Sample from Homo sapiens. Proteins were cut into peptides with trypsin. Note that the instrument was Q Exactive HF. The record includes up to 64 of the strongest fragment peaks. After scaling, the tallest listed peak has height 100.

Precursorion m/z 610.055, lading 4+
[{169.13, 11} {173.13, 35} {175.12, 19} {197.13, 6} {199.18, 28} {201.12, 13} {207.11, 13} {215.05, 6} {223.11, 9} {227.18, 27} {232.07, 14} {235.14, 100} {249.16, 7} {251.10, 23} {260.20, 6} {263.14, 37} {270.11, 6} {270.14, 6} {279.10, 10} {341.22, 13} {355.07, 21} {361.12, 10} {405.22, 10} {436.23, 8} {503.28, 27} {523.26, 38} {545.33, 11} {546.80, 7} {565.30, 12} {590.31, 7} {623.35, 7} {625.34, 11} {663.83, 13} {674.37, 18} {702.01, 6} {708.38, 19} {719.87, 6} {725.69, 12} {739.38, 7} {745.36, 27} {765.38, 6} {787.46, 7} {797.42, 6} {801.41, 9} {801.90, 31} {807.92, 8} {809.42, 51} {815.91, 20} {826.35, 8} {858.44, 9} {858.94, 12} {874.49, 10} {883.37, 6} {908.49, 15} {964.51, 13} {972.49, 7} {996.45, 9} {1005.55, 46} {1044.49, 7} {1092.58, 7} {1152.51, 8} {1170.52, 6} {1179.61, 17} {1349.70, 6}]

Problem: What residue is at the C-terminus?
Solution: Arginine [R].

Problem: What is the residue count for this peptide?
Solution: Its length is 21 residues.

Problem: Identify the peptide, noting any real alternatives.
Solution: VYAC[Carbamidomethyl]EVTHQGLSSPVTK[Carbamidomethyl]SFNR
Assignment confidence: 0.90

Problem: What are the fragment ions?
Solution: 169.13 is int PV-CO; 173.13 is int VT-CO; 175.12 is y1; 197.13 is int PV; 201.12 is int VT; 232.07 is int AC[Carbamidomethyl]; 235.14 is a2; 263.14 is b2; 361.12 is int AC[Carbamidomethyl]E; 405.22 is y6++; 436.23 is y3; 503.28 is y8++; 523.26 is y4; 546.80 is y9++; 590.31 is y10++; 702.01 is y18+++; 708.38 is y5; 725.69 is y19+++; 739.38 is y13++; 807.92 is y14++; 809.42 is y6; 858.44 is y15++; 858.94 is y15++ M+1; 908.49 is y7; 972.49 is y17++; 1005.55 is y8; 1092.58 is y9; 1179.61 is y10; 1349.70 is y12

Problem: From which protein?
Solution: Immunoglobulin kappa constant (IGKC, P01834), residues 84 to 104 (shared; other genes: 1).

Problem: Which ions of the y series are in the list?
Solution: y1, y3, y4, y5, y6, y7, y8, y9, y10, y12, y13, y14, y15, y17, y18 and y19.

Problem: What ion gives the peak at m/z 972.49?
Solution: The identity of the m/z 972.49 peak is y17++: the last 17 residues (EVTHQGLSSPVTKSFNR), charge 2+.

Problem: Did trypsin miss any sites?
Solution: There are none.